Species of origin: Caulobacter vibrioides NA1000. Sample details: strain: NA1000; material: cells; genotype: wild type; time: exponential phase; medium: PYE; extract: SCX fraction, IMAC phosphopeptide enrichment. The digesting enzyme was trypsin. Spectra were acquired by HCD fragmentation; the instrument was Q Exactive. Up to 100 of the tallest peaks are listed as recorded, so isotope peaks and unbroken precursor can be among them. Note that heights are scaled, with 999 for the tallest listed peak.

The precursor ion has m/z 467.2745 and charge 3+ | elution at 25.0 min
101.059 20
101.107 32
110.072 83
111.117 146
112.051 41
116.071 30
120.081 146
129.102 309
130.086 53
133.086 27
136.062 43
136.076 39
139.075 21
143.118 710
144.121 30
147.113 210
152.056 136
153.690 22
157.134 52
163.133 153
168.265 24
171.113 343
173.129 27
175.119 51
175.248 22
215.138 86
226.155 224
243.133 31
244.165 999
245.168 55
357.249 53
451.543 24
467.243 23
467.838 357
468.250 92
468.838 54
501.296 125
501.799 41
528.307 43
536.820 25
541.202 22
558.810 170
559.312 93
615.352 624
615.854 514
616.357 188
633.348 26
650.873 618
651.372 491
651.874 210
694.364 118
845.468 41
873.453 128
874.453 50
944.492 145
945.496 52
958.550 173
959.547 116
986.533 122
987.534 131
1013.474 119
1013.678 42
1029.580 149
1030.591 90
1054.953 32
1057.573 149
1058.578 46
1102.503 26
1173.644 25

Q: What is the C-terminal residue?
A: Lysine, written K.

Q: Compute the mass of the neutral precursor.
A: Neutral mass: 1398.802 Da; formula: (m/z − 1.00728) × 3.

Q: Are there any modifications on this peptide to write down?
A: None to report.

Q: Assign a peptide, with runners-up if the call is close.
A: VALDRFGLGNLPK
Estimated confidence: very high, 99%

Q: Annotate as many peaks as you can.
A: 147.113 -> y1+ +K, 244.165 -> y2+ +P, 357.249 -> y3+ +L, 528.307 -> y5+ +GN, 501.296 -> y9++, 558.810 -> y10++ +D, 615.352 -> y11++ +L, 650.873 -> y12++ +A, 171.113 -> b2+ +VA, 129.102 -> y1-H2O+, 130.086 -> y1-NH3+, 226.155 -> y2-H2O+, 143.118 -> a2+, 101.107 -> imm(K), 120.081 -> imm(F), 144.121 -> a2+ isotope, 245.168 -> y2+ isotope, 501.799 -> y9++ isotope, 559.312 -> y10++ isotope, 615.854 -> y11++ isotope, 616.357 -> y11++ 2nd isotope, 651.372 -> y12++ isotope, 651.874 -> y12++ 2nd isotope